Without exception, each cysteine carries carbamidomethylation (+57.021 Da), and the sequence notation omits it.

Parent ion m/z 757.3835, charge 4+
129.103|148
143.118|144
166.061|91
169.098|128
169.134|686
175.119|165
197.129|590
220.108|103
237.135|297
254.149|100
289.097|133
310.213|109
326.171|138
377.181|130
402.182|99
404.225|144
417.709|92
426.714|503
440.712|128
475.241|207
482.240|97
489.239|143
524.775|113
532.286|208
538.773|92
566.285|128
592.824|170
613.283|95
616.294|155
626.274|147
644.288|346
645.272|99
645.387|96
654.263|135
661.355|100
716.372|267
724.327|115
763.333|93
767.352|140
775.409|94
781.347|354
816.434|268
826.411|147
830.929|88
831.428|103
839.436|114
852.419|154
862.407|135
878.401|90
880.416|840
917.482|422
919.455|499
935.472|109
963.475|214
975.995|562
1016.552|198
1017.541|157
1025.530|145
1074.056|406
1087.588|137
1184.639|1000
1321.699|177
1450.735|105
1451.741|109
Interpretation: VHKEDDGVPVICQVEHPAVTGNLQTQR 99%
Mods: only the fixed ones
Chemical formula: C128H208N40O43S
Monoisotopic mass: 3025.5040 Da
Intensity explained: 72%
Cleavages seen: 19 of 26
From protein: Cell adhesion molecule 1 (CADM1, Q9BY67)
Residues: 209-235
Neutral mass: 3025.505 Da
Residues whose order the peaks leave open: V1-H2, K3-D6, G21-L23, T25-Q26
Explained peaks:
mz,ion
1184.639,y11
880.416,b8
169.134,internal-VP-CO
197.129,internal-VP
975.995,y17(2+)
919.455,y16(2+)
917.482,y8
1074.056,y19(2+)
781.347,b7
237.135,b2
816.434,y7
716.372,y19(3+)
532.286,y4
1016.552,y9
1321.699,y12
592.824,y11(2+)
175.119,y1
852.419,a8
1025.530,y18(2+)
404.225,y3
489.239,b9(2+)
1087.588,y10
862.407,b8-H2O
289.097,internal-CQ
440.712,b8(2+)
169.098,internal-PA
724.327,b6
839.436,y15(2+)
1451.741,y13 13C
310.213,internal-PVI
1450.735,y13
831.428,y15-NH3(2+) 13C
661.355,y12(2+)
254.149,internal-GVP
402.182,internal-ICQ
775.409,y14(2+)
763.333,b7-H2O
538.773,b10(2+)
830.929,y15-NH3(2+)

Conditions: The specimen is from Homo sapiens. The study quantifies dehydroalanine and dehydrobutyrine modifications on human lens proteins as a function of donor age and age-related nuclear cataract. Lenses from donors of different age groups, with or without cataract, were dissected into regions and fractionated by solubility before label-free proteomics. Experimental condition: material: lens fiber cells; extract: urea-insoluble fraction. Proteins were subjected to digestion with trypsin. MS2 spectra: HCD, acquired on Q Exactive.